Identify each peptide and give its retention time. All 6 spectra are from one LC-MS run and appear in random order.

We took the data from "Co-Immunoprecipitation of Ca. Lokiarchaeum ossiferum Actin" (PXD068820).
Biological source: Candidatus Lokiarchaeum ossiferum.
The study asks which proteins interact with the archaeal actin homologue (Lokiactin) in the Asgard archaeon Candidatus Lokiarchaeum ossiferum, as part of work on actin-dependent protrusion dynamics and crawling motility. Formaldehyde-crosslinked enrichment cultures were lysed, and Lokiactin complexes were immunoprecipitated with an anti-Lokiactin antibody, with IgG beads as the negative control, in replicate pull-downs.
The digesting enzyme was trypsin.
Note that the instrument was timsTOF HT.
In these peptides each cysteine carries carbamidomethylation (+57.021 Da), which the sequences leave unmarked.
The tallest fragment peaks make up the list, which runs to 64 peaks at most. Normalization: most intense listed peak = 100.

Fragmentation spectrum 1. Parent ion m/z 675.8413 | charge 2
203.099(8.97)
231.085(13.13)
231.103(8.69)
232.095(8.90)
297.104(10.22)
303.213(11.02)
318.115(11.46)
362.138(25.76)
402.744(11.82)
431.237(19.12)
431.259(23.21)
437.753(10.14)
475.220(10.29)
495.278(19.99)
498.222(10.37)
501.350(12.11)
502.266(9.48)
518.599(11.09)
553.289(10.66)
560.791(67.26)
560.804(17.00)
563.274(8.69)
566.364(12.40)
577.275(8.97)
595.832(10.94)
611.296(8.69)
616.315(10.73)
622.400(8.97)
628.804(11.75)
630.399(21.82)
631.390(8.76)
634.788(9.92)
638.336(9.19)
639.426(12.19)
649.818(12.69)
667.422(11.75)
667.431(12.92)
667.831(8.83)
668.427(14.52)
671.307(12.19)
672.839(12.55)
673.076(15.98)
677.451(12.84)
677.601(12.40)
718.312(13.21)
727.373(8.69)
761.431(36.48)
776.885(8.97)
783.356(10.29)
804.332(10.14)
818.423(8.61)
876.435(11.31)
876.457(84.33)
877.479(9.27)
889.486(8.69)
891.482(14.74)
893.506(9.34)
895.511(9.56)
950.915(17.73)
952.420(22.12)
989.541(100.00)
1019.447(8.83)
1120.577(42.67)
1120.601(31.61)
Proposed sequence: TEMLDMEVVRK (prob. 99%)
Interpreted peaks: a2 = 203.099, y2 = 303.213, b3 = 362.138, b4 = 475.220, y8(2+) = 495.278, y4 = 501.350, y9(2+) = 560.791, y10-H2O(2+) = 616.315, y5 = 630.399, y6 = 761.431, y7 = 876.457, y8 = 989.541, y9 = 1120.577
Eluted at 36.6 min

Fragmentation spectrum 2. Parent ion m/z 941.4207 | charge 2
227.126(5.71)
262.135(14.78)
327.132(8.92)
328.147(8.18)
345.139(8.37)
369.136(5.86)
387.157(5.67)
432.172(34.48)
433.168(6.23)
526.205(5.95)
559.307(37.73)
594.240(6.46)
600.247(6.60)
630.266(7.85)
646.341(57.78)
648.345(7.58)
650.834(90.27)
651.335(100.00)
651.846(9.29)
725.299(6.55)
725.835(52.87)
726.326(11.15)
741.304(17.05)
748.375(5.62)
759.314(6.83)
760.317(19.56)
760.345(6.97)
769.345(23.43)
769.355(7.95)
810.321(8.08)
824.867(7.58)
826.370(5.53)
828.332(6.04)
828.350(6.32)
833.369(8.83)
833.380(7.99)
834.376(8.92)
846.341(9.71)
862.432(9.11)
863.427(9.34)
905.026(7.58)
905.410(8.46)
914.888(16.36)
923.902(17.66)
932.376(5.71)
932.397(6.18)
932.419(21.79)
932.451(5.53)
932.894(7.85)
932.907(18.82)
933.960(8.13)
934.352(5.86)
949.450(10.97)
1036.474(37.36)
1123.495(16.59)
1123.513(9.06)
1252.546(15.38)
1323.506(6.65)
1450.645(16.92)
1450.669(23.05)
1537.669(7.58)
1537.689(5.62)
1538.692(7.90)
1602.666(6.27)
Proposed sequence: ESQSPTESSSSESPSLDK (prob. 99%)
Interpreted peaks: y2 = 262.135, b3-H2O = 327.132, internal PTE = 328.147, b3 = 345.139, b4 = 432.172, y5 = 559.307, b6 = 630.266, y6 = 646.341, y14(2+) = 725.835, b7-H2O = 741.304, b7 = 759.314, y15-H2O(2+) = 760.345, y15(2+) = 769.345, y16-NH3(2+) = 824.867, b8-H2O = 828.332, y16(2+) = 833.380, b8 = 846.341, y8 = 862.432, precursor-H2O(2+) = 932.397, y9-NH3 = 932.419, precursor-NH3(2+) = 932.894, y9 = 949.450, y10 = 1036.474, y11 = 1123.513, y12 = 1252.546, b13 = 1323.506, y14 = 1450.645, y15 = 1537.689, y15+i = 1538.692, b16-H2O = 1602.666
Eluted at 21.9 min

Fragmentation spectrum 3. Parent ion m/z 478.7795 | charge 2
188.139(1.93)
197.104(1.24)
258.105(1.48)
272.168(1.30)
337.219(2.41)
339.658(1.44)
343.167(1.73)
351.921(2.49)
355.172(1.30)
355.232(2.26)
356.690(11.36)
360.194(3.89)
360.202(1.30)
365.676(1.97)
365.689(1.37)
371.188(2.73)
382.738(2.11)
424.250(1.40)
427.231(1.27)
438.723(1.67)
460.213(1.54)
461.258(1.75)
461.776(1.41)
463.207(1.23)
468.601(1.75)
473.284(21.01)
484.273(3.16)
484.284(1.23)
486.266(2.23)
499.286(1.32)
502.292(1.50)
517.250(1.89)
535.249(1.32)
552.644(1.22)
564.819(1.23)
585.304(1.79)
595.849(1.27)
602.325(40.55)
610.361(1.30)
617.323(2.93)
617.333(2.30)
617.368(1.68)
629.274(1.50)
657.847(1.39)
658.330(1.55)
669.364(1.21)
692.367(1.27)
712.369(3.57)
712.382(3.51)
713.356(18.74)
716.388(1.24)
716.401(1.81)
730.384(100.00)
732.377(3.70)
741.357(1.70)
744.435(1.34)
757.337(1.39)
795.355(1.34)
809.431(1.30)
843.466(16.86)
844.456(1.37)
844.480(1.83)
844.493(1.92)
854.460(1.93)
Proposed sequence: LIQELQGR (prob. 99%)
Interpreted peaks: b3-H2O = 337.219, y3-NH3 = 343.167, b3 = 355.232, y6-H2O(2+) = 356.690, y3 = 360.202, y6(2+) = 365.689, y4 = 473.284, b4 = 484.273, y5-NH3 = 585.304, y5 = 602.325, y6-H2O = 712.369, y6-NH3 = 713.356, y6 = 730.384, y7 = 843.466
Eluted at 28.0 min

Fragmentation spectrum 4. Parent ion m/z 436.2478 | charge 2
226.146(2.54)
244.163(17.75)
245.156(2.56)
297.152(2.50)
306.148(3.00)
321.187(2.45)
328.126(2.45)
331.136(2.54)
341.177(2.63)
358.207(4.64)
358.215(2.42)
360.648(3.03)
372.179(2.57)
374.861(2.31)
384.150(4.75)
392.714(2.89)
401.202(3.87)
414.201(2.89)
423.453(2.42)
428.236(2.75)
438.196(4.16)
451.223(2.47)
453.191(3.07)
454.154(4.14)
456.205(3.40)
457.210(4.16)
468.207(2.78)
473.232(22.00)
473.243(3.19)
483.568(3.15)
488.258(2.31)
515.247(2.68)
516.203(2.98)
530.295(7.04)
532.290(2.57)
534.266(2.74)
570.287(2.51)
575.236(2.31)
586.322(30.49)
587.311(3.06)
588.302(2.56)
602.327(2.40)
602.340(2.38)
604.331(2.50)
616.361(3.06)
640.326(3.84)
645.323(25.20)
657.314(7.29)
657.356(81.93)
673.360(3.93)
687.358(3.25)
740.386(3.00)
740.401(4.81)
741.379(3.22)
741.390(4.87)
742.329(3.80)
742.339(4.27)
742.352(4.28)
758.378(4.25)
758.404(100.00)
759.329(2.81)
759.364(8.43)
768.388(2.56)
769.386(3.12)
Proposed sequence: ITALDNPK (prob. 99%)
Interpreted peaks: y2 = 244.163, y3-NH3 = 341.177, y3 = 358.207, internal TALD = 401.202, internal ALDN = 414.201, y4-NH3 = 456.205, y4 = 473.232, y5 = 586.322, y6-NH3 = 640.326, y6 = 657.356, y7-H2O = 740.386, y7-NH3 = 741.379, y7 = 758.404
Eluted at 22.6 min

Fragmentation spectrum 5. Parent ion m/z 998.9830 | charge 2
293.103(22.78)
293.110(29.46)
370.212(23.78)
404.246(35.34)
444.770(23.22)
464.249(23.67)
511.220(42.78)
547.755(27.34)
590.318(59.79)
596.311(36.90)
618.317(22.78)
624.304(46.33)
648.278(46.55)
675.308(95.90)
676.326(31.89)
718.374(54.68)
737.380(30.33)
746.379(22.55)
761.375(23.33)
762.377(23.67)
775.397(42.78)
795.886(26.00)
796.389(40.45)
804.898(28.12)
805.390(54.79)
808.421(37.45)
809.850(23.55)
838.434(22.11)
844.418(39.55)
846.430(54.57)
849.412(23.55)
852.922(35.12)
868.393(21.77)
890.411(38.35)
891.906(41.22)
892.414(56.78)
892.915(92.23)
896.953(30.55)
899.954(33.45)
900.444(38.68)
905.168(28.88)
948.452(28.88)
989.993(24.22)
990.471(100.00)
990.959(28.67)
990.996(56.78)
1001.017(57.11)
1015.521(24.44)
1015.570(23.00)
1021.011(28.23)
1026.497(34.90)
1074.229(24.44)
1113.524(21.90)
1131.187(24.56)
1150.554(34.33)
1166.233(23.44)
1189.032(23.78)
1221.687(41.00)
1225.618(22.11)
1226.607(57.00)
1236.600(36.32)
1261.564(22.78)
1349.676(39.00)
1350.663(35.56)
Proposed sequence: TICCILENFQQADGTVK (prob. 99%)
Interpreted peaks: y4 = 404.246, y6 = 590.318, b5 = 648.278, y7 = 718.374, b6 = 761.375, y8 = 846.430, b7 = 890.411, y15(2+) = 891.906, y15(2+)+i = 892.414, y15(2+)+2i = 892.915, y16(2+) = 948.452, precursor-NH3(2+) = 990.471, y11 = 1236.600, b10-H2O = 1261.564, y12 = 1349.676
Eluted at 52.4 min

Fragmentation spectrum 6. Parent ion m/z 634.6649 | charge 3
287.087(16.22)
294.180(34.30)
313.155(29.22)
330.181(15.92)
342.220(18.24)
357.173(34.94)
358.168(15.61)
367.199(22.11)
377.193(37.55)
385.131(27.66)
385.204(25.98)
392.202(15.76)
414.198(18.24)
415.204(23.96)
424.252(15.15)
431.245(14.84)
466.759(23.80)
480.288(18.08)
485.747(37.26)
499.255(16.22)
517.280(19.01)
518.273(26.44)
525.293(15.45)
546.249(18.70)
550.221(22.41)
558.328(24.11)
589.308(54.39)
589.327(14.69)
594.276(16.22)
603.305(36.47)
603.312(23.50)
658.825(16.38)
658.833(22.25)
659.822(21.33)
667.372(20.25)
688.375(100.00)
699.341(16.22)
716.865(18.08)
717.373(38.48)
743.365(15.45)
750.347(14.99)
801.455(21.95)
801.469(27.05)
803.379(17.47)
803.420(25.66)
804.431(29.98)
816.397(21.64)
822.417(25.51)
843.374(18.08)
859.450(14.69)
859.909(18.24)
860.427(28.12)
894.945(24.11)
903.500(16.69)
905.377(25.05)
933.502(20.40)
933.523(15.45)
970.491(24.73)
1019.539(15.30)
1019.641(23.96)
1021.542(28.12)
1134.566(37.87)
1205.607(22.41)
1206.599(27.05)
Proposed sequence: LAGDIVQADSMIVASHFK (prob. 99%)
Interpreted peaks: y2 = 294.180, b4 = 357.173, internal VQAD = 414.198, y3 = 431.245, y8(2+) = 466.759, y4 = 518.273, y5 = 589.308, y11(2+) = 603.305, y12-NH3(2+) = 658.825, y6 = 688.375, y13(2+) = 716.865, y7 = 801.469, y15-NH3(2+) = 822.417, y17(2+) = 894.945, b10 = 970.491, y9 = 1019.539, y10 = 1134.566, y11 = 1205.607
Eluted at 51.8 min